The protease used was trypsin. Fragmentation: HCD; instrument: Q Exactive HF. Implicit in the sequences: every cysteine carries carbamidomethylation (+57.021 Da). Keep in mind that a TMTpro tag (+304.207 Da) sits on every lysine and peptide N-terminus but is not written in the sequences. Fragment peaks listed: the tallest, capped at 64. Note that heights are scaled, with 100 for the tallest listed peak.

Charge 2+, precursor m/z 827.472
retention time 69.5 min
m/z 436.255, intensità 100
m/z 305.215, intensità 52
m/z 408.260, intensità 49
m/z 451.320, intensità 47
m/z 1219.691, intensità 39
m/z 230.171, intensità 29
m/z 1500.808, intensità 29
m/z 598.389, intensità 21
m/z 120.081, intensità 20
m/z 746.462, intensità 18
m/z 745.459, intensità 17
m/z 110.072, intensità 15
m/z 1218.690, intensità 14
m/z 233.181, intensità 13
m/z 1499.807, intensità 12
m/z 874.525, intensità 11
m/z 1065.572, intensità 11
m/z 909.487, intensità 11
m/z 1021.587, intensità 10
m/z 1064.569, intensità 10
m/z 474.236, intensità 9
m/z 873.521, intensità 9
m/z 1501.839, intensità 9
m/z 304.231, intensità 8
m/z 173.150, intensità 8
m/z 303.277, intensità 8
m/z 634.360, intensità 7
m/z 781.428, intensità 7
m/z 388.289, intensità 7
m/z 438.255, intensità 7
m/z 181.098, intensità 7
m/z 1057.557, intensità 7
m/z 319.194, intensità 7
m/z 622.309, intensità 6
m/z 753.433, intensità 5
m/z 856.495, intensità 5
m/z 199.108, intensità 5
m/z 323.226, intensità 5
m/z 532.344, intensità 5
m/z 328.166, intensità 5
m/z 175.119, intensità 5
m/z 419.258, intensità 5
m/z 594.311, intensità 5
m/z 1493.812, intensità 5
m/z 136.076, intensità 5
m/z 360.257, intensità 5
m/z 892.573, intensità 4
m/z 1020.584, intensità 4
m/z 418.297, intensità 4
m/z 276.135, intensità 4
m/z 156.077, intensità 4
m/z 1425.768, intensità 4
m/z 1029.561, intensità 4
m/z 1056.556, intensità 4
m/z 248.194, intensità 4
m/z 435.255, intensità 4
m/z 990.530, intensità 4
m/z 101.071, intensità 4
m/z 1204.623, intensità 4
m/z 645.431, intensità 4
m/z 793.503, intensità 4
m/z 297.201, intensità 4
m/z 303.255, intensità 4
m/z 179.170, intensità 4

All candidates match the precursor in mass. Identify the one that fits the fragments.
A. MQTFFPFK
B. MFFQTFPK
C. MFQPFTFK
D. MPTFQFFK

The answer is MPTFQFFK, option D. Number of matched b and y ions: 5 for A, 3 for B, 5 for C and 11 for D.

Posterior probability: 99%
Annotated peaks: 451.320 -> y1 | 598.389 -> y2 | 745.459 -> y3 | 873.521 -> y4 | 1020.584 -> y5 | 1218.690 -> y7 | 436.255 -> b1 | 634.360 -> b3 | 781.428 -> b4 | 909.487 -> b5 | 1056.556 -> b6 | 856.495 -> y4-NH3 | 408.260 -> a1 | 753.433 -> a4 | 181.098 -> PT-H2O internal | 199.108 -> PT internal | 276.135 -> FQ internal | 474.236 -> PTFQ internal | 101.071 -> immonium Q | 120.081 -> immonium F | 305.215 -> tag ion